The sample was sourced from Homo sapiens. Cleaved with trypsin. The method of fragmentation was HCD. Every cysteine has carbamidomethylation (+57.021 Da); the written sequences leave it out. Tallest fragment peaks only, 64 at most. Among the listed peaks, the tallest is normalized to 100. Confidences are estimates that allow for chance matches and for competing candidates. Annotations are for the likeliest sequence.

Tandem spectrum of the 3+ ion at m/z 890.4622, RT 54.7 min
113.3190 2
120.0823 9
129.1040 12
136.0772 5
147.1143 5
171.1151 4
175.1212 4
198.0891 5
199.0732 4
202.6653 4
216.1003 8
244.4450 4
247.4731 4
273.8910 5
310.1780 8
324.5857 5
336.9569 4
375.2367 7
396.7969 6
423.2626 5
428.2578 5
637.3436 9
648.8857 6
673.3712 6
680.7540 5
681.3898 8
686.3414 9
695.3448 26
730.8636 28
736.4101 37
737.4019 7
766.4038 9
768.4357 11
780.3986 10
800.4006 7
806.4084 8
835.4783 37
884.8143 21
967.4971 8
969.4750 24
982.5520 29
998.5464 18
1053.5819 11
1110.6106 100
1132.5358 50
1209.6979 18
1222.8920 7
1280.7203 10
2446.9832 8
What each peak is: y1 +R = 175.12, y3 +IS = 375.24, y5 +FD = 637.34, y6 +V = 736.41, y7 +V = 835.48, y8 +F = 982.55, y9 +A = 1053.58, y10 +G = 1110.61, y12 +AV = 1280.72, b7 = 806.41, b8 +Y = 969.48, b9 +Y = 1132.54, b11++ +KE = 695.34, b12++ +A = 730.86, b13++ +V = 780.40, b17++ = 967.50, b11-H2O++ = 686.34, b14-NH3++ = 800.40, internal AV = 171.12, internal KEAV = 428.26, immonium F = 120.08, immonium Y = 136.08
Assignment: FGNMTRVYYKEAVGAFVVFDISR 0.99
Monoisotopic mass: 2668.3472 Da
Matched intensity: 68%
Bond coverage: 13 of 22
From protein: Ras-related protein Rab-32 (RAB32, Q13637)
Protein's organism: Homo sapiens
Residues whose order the peaks leave open: F1-V7, K10-E11, F19-D20, I21-S22